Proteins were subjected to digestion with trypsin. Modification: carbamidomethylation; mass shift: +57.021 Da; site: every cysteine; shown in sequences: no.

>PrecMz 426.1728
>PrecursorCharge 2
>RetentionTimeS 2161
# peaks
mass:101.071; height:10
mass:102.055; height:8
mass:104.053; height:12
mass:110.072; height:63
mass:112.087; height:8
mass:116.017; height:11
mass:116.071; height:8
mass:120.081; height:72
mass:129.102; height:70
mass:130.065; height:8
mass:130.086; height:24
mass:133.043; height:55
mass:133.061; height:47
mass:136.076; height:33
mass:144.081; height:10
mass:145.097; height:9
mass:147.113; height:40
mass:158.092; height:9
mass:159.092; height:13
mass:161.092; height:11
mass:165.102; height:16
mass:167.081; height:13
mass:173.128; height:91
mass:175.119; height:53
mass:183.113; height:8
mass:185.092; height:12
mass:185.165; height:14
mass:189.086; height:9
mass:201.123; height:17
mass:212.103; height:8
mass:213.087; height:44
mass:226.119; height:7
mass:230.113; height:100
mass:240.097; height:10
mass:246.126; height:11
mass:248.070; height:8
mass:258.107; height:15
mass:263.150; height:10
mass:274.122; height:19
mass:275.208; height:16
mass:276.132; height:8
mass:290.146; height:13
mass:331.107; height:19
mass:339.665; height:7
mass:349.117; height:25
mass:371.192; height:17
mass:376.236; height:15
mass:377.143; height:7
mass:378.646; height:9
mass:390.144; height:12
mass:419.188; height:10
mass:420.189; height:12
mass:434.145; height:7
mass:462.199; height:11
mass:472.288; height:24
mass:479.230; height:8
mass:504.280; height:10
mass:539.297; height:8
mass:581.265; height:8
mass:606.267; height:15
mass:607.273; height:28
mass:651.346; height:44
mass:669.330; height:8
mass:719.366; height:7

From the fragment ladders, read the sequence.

Charge 2+ and m/z 426.1728 put the neutral mass of the precursor at 850.331 Da.

y series | from C-terminus | start H2O + H+ (19.018):
y1 133.061: +114.043 = N
y2 230.113: +97.052 = P
y3 390.144: +160.031 = C(+57.02)
Whole peptide (MH+) minus the last y ion: 461.19 = an unread stretch

b series, N-terminal end first, starting from the mass of a proton (1.007):
b2 189.086: +188.079 = a gap, perhaps G + M, or S + T
b3 349.117: +160.031 = C(+57.02)
b4 462.199: +113.082 = L/I
Beyond the last b ion, up to the whole peptide (MH+, less water): 371.13 = an unread stretch

These steps get as far as [gap 188.079]CLCPN, leaving the gaps open. Mass does not tell L from I, so L stands for either.

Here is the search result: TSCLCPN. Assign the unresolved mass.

188.079: TS, 188.080 by calculation
The whole peptide comes to 850.331 Da, against 850.331 measured.

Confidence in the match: fairly confident, 95%
What each peak is: 230.113 y2, 133.043 imm(C(cam)), 133.061 y1, 213.087 y2-NH3, 349.117 b3, 331.107 b3-H2O, 390.144 y3, 161.092 a2, 462.199 b4, 189.086 b2, 212.103 y2-H2O